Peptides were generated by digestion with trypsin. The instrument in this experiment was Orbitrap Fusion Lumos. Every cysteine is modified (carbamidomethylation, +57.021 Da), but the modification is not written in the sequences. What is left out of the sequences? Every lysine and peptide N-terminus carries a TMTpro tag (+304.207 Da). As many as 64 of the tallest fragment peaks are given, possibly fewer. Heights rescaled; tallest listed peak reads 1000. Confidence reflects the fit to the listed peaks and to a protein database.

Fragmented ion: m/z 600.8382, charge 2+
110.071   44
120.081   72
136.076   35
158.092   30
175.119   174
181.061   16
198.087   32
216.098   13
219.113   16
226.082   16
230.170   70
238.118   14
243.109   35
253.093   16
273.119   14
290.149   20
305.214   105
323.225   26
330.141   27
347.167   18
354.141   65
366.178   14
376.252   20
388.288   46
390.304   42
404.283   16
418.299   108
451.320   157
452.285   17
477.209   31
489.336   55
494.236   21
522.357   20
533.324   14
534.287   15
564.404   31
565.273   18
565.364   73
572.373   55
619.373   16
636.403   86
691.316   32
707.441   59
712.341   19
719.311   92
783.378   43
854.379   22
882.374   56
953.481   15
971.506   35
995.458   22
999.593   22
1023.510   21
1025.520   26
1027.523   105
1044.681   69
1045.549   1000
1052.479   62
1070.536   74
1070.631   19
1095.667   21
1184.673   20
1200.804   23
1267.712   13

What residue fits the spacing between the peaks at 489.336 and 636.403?
Measured gap 147.067 versus residue mass 147.068: a match to phenylalanine (F).

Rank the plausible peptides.
  LAFAFGDR [very strong]

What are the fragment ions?
120.081 -> immonium F, 158.092 -> y(1)-NH3, 175.119 -> y(1), 273.119 -> y(2)-NH3, 290.149 -> y(2), 305.214 -> intact tag, 330.141 -> y(3)-NH3, 347.167 -> y(3), 390.304 -> a(1), 418.299 -> b(1), 477.209 -> y(4)-NH3, 489.336 -> b(2), 494.236 -> y(4), 565.273 -> y(5), 636.403 -> b(3), 707.441 -> b(4), 712.341 -> y(6), 783.378 -> y(7)

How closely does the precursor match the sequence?
Theoretical m/z 600.8385; mass error -0.4 ppm.

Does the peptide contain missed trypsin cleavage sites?
It has none.

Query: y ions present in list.
y1, y2, y3, y4, y5, y6 and y7.

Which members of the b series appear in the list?
b1, b2, b3 and b4.